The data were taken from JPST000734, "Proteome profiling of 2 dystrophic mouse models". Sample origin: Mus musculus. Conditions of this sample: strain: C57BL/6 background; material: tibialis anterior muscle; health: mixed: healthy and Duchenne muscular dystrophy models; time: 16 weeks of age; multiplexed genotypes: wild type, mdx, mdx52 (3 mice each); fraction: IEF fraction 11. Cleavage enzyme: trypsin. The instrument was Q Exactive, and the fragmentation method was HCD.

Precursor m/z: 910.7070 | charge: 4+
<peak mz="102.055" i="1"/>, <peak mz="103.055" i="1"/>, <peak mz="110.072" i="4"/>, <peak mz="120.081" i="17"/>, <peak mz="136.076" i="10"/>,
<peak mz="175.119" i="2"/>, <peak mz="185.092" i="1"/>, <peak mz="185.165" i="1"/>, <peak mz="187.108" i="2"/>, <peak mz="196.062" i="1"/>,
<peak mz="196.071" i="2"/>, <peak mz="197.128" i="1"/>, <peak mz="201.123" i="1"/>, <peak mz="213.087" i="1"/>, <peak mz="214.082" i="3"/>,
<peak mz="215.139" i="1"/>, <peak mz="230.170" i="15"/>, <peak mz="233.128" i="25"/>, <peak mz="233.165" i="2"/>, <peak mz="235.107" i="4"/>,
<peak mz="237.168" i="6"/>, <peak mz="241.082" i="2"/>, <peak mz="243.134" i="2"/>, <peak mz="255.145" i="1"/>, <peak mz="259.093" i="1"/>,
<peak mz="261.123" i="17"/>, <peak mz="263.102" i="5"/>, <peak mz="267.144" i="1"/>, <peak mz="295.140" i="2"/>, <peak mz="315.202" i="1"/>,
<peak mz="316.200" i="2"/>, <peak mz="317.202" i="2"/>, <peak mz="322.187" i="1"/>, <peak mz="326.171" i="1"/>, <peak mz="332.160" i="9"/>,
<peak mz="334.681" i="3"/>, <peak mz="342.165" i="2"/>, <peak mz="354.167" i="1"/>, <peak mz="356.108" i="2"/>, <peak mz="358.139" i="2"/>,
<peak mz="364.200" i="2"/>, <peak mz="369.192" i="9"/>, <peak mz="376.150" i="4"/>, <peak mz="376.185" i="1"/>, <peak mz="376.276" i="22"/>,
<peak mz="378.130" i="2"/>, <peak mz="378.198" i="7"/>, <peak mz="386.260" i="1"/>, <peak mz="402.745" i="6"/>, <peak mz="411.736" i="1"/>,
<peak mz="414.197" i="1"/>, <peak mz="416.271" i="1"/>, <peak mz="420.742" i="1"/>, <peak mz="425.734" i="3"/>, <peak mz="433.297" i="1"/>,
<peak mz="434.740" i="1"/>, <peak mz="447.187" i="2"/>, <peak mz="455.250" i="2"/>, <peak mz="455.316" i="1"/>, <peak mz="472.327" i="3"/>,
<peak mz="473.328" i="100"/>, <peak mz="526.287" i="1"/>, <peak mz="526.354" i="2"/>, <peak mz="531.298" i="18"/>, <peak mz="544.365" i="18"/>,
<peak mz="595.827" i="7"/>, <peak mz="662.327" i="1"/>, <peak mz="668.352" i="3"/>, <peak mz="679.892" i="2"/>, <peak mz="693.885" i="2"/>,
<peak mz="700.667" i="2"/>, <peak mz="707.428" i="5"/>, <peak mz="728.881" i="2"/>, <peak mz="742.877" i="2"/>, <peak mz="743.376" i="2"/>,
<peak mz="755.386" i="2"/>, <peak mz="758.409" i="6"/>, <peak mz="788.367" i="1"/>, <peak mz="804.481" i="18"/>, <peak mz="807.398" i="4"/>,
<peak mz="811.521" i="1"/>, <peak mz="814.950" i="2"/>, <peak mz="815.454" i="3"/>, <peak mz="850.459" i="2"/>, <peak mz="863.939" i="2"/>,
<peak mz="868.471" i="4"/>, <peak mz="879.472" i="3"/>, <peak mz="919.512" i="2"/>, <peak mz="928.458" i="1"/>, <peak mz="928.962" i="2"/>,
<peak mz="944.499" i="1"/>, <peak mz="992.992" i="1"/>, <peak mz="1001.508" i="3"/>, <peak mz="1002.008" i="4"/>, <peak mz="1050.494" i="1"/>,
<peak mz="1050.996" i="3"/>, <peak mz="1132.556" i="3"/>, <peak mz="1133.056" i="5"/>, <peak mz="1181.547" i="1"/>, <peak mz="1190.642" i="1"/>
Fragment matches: {"376.276": "y1+ +K[TMT6plex]", "473.328": "y2+ +P", "237.168": "y2++", "544.365": "y3+ +A", "707.428": "y4+ +Y", "804.481": "y5+ +P", "402.745": "y5++", "919.512": "y6+ +D", "317.202": "b1+ +[TMT6plex]-S", "416.271": "b2+ +V", "531.298": "b3+ +D", "668.352": "b4+ +H", "334.681": "b4++", "755.386": "b5+ +S", "378.198": "b5++", "868.471": "b6+ +I", "434.740": "b6++", "742.877": "b11++", "807.398": "b12++ +E", "863.939": "b13++ +L", "928.458": "b14++ +E", "662.327": "b15+++ +E", "1050.494": "b16++ +D", "700.667": "b16+++", "1181.547": "b18++ +FD", "455.316": "y2-H2O+", "526.354": "y3-H2O+", "369.192": "b5-H2O++", "850.459": "b6-H2O+", "425.734": "b6-H2O++", "1190.642": "b9-H3PO4+", "595.827": "b9-H3PO4++", "693.885": "b11-H3PO4++", "758.409": "b12-H3PO4++", "814.950": "b13-H3PO4++", "879.472": "b14-H3PO4++", "1001.508": "b16-H3PO4++", "1132.556": "b18-H3PO4++", "185.092": "internal DP-CO", "197.128": "internal PV", "201.123": "internal SI", "213.087": "internal DP", "215.139": "internal EL-CO", "233.128": "internal PY-CO", "235.107": "internal YA", "241.082": "internal EE-H2O", "243.134": "internal EL", "259.093": "internal EE", "261.123": "internal PY", "263.102": "internal DF", "326.171": "internal PVE", "332.160": "internal PYA", "376.150": "internal DPY", "376.185": "internal IFD", "378.130": "internal DFD", "447.187": "internal DPYA", "102.055": "immonium E", "110.072": "immonium H", "120.081": "immonium F", "136.076": "immonium Y", "230.170": "whole tag", "743.376": "b11++ 13C", "815.454": "b13-H3PO4++ 13C", "928.962": "b14++ 13C", "1002.008": "b16-H3PO4++ 13C", "1050.996": "b16++ 13C", "1133.056": "b18-H3PO4++ 13C"}
Match: [TMT6plex]-SVDHSIPRS[Phospho]PVELEEDFDVIFDPYAPK[TMT6plex] (high, 95%)
Modified residues: a TMT 6/10/11-plex tag on the N-terminus, phosphorylation on S9 and a TMT 6/10/11-plex tag on K27
Precursor error: +1.0 ppm
Cleavages seen: 19 of 26
Protein match: Supervillin (Svil, Q8K4L3)
Location: 1270-1296
Taxon: Mus musculus
Measured neutral mass: 3638.799 Da
Order not fixed by the main ion series: P7-V11, F17-D18, V19-F21